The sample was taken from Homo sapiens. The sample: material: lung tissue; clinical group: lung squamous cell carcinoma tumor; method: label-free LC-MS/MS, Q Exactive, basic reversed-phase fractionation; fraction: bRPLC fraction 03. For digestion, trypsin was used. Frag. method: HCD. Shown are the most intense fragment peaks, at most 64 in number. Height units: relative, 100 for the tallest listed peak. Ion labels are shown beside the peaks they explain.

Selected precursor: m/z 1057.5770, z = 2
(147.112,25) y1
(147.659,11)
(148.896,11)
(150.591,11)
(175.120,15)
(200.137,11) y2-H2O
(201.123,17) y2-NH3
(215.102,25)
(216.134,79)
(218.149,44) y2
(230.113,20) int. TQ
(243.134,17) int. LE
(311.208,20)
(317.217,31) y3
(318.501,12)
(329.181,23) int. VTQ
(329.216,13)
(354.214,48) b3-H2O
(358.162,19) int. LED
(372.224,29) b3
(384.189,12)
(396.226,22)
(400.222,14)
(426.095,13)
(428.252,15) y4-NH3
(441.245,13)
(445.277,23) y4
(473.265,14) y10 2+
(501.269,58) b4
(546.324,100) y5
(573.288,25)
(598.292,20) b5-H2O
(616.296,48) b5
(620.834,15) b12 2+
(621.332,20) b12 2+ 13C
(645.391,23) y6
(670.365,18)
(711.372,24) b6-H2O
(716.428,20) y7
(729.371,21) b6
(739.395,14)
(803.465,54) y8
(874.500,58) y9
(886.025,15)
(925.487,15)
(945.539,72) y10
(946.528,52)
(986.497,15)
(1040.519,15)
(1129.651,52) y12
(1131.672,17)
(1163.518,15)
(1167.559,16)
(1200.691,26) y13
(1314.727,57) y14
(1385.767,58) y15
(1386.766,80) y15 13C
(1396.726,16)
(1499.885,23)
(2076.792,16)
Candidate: [+43.0058]-SKLEDIANAALAASAVTQVAK
Confidence in the match: 99%
Other possibilities: none in contention
Modified residues: carbamylation on the N-terminus | Mass error: +0.7 ppm | Organism: Homo sapiens | Order not shown by the fragments: S1-L3, A10-L11